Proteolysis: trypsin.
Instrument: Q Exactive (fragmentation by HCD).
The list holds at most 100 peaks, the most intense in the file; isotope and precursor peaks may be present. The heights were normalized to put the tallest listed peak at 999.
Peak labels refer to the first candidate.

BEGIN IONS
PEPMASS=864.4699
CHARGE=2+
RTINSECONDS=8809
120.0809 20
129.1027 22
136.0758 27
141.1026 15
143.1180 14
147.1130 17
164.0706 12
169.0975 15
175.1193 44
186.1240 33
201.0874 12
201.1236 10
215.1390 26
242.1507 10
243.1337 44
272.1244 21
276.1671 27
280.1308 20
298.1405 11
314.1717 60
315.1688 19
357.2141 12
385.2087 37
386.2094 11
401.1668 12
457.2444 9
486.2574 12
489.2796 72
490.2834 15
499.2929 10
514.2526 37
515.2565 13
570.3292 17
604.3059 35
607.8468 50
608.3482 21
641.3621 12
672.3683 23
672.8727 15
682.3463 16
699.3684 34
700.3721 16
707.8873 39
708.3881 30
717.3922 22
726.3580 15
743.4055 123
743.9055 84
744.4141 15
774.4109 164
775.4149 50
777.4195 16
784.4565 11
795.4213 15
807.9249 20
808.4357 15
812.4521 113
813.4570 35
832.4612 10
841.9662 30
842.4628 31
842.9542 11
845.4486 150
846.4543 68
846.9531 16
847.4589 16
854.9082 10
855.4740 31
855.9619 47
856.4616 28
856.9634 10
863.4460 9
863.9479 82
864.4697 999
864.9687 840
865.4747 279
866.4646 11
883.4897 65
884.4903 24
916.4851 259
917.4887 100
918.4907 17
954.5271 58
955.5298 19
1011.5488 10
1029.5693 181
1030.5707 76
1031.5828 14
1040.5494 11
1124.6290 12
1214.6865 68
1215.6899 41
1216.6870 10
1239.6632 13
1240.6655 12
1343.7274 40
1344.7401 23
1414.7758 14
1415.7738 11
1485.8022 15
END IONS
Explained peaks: y1 = 175.12, y2 = 276.17, y4 = 489.28, y5 = 604.31, y6 = 717.39, y7 = 774.41, y8 = 845.45, y9 = 916.49, y10 = 1029.57, y11 = 1214.69, y11++ = 607.85, y12 = 1343.73, y12++ = 672.37, y13 = 1414.78, y13++ = 707.89, y14 = 1485.80, y14++ = 743.41, y15++ = 807.92, b2 = 243.13, b3 = 314.17, b4 = 385.21, b5 = 514.25, b6 = 699.37, b7 = 812.45, b8 = 883.49, b9 = 954.53, b10 = 1011.55, b11 = 1124.63, b12 = 1239.66, b15++ = 777.42, b6-NH3 = 682.35, b7-NH3 = 795.42, b8-NH3 = 866.46, a2 = 215.14, a4 = 357.21, a5 = 486.26, a7 = 784.46, parent-NH3++ = 855.96, parent++ = 864.47, internal EA = 201.09, internal VT = 201.12, internal AGL = 242.15, internal EAA = 272.12, internal EK[Carbamidomethyl] = 315.17, internal EAAE = 401.17, internal AAEK[Carbamidomethyl] = 457.24, b4 isotope = 386.21, y4 isotope = 490.28, b5 isotope = 515.26, y11++ isotope = 608.35, y12++ isotope = 672.87, b6 isotope = 700.37, y13++ isotope = 708.39, y14++ isotope = 743.91, y14++ 2nd isotope = 744.41, y7 isotope = 775.41, b7 isotope = 813.46, y8 isotope = 846.45, y8 2nd isotope = 847.46, parent-NH3++ isotope = 856.46, parent-NH3++ 2nd isotope = 856.96, parent++ isotope = 864.97, parent++ 2nd isotope = 865.47, b8 isotope = 884.49, y9 isotope = 917.49, y9 2nd isotope = 918.49, b9 isotope = 955.53, y10 isotope = 1030.57, y10 2nd isotope = 1031.58, y11 isotope = 1215.69, y11 2nd isotope = 1216.69, b12 isotope = 1240.67, y12 isotope = 1344.74, y13 isotope = 1415.77
Matches:
#1 LEAAEK[Carbamidomethyl]LAAGLDNVTR [highly likely, 90%]
Mods: carbamidomethylation on K6; Chemical formula: C73H126N22O26; Calculated monoisotopic mass: 1726.9214 Da; Cleavages seen: 14 of 15; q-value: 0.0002; Order not shown by the fragments: N13-V14